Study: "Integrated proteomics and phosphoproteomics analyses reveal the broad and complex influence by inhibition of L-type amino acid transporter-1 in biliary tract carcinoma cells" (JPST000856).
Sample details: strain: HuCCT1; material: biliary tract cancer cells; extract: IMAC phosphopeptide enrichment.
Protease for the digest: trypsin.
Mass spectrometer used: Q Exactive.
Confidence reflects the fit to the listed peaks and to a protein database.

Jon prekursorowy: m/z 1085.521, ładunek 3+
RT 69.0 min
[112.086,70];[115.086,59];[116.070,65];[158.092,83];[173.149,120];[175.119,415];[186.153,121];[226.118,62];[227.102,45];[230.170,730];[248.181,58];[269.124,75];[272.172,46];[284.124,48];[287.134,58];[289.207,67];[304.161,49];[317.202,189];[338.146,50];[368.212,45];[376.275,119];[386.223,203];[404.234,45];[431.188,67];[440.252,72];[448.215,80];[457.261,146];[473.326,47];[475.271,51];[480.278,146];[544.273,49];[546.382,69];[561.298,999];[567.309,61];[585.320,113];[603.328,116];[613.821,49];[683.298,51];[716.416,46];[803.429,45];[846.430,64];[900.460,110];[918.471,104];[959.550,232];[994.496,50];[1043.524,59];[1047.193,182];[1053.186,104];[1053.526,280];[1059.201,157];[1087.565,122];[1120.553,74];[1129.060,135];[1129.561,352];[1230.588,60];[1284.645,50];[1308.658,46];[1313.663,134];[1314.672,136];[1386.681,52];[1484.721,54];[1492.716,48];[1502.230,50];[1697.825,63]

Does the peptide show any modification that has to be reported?
Yes. Modification(s): a TMT 6/10/11-plex tag on the N-terminus and phosphorylation on S6.

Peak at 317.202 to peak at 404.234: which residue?
Here the gap is 87.032, a match for serine (S) with its residue mass of 87.032.

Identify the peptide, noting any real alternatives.
1. (tmt)-SSAQLS(ph)DGNVGSGATGSRPEGLAAVDIGSER, very likely, 95%

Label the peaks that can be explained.
y1 (175.12), y2 (304.16), y4 (448.22), y5 (561.30), y8 (846.43), y11 (1087.57), y13 (1313.66), y22²⁺ (1043.52), y24²⁺ (1129.06), b1 (317.20), b2 (404.23), b3 (475.27), b4 (603.33), b5 (716.42), y1-NH3 (158.09), y2-NH3 (287.13), y4-NH3 (431.19), y5-NH3 (544.27), b2-H2O (386.22), b3-H2O (457.26), b4-H2O (585.32), b7-H3PO4 (900.46), b22-H3PO4²⁺ (1120.55), a1 (289.21), int. PE (227.10), int. PEG (284.12), immonium R-NH3 (112.09), cleaved tag (230.17), y24²⁺ 13C (1129.56), y13 13C (1314.67)

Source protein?
Zinc finger protein 185 (ZNF185, O15231), residues 341 to 371.

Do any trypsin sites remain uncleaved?
It has none.

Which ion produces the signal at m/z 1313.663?
m/z 1313.663 corresponds to y13, i.e. the last 13 residues (PEGLAAVDIGSER), charge 1+.

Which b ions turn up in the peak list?
b1, b2, b3, b4 and b5.